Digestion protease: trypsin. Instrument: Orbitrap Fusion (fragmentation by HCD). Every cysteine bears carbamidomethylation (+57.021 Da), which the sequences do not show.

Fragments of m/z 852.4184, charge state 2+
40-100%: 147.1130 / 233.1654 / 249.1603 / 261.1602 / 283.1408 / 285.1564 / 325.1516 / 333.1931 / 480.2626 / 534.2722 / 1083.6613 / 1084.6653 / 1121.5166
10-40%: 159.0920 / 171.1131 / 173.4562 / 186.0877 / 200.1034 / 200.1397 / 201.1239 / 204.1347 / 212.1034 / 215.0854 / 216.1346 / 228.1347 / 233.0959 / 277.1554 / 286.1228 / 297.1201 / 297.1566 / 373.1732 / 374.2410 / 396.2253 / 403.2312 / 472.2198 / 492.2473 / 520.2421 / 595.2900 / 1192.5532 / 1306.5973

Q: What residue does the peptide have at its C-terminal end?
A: Lysine [K].

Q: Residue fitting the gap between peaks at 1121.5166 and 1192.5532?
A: Observed difference: 71.0366. Matching residue: alanine (A). Residue mass: 71.0371.

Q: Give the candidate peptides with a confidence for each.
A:
1) IGNLNASEEEIMNAAK (99%)

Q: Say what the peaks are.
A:
147.1130  y(1)
171.1131  b(2)
200.1397  y(2)-H2O
201.1239  y(2)-NH3
285.1564  b(3)
403.2312  y(4)
534.2722  y(5)
1121.5166  y(10)
1192.5532  y(11)
1306.5973  y(12)

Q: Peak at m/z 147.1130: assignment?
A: The ion at m/z 147.1130 is y(1), corresponding to the last residue (K), charge 1+.

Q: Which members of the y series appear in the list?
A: y1, y4, y5, y10, y11 and y12.